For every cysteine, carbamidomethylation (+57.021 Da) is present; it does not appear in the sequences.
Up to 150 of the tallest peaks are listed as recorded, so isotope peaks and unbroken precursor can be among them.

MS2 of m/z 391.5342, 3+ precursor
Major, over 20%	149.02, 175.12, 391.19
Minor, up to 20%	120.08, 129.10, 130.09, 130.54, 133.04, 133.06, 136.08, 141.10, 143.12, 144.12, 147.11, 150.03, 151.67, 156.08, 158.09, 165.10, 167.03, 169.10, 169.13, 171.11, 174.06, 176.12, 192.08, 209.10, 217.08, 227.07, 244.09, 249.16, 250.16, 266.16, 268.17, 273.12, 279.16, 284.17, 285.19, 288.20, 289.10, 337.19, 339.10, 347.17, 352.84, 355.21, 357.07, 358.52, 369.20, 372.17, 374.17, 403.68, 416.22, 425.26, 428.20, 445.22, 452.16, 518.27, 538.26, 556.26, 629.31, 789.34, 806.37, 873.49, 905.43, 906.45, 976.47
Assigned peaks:
129.10	y(1)-H2O
130.09	y(1)-NH3
133.04	imm(C(cam))
136.08	imm(Y)
147.11	y(1)
169.13	a(2)
266.16	y(2)-H2O
268.17	b(3)
284.17	y(2)
355.21	y(3)
372.17	internal-YAH
403.68	y(6)^2
428.20	internal-PAVC
518.27	y(4)
556.26	internal-PAVCQ
629.31	y(5)-NH3
789.34	y(6)-NH3
806.37	y(6)
905.43	y(7)
976.47	y(8)
Matches:
#1 VPAVCQYAHK	99%
Mods: only the fixed ones
Calculated monoisotopic mass: 1171.5808 Da
Precursor mass error: -0.0 ppm
Intensity explained: 22%
Bond coverage: 7 of 9
Neutral mass: 1171.581 Da
Order taken from the database: V1-P2, C5-Q6

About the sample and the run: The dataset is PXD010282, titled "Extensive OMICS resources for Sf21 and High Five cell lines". Organisms in this study: Spodoptera frugiperda and Trichoplusia ni. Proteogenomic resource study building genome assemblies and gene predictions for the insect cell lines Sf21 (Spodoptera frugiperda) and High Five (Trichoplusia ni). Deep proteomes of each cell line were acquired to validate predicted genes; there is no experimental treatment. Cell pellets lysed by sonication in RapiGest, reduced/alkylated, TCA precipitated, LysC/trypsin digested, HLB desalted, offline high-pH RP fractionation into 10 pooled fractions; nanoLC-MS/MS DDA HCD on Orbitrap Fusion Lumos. Experimental condition: strain: High Five; material: cells; extract: tryptic peptides, high pH reversed-phase prefractionated; method: MaxQuant Andromeda peak list, HCD FTMS. Cleaved with trypsin. These are deconvoluted peaks, so an ion of higher charge, the precursor included, can appear at its 1+ m/z.